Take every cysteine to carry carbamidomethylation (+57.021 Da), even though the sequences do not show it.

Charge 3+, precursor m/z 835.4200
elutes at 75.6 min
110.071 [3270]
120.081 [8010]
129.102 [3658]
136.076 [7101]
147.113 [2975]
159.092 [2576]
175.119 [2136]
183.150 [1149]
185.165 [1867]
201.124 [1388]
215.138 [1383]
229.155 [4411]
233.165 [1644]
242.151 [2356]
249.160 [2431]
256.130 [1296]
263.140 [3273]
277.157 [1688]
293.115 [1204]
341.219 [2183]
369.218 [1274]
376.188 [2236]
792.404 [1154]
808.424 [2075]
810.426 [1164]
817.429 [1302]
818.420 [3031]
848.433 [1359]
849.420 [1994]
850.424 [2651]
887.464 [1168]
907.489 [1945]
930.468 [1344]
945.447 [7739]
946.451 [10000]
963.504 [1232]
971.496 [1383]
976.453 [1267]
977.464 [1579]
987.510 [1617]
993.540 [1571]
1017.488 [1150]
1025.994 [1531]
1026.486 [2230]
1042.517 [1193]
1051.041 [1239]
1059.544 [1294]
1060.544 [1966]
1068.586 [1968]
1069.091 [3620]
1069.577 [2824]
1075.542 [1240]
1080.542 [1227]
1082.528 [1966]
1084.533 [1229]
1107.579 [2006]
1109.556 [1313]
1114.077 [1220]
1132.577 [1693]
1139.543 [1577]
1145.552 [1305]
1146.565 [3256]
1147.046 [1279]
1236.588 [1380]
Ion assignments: -
Proposed peptide: not identified
Measured neutral mass: 2503.238 Da

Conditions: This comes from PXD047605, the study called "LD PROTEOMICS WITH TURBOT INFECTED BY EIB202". Material from Scophthalmus maximus was analysed. Recorded for this sample: material: liver lipid droplets; time: 48 hours post-injection; treatment: PBS injection (control). The proteins had been digested by trypsin. Instrument: Q Exactive HF; fragmentation: HCD.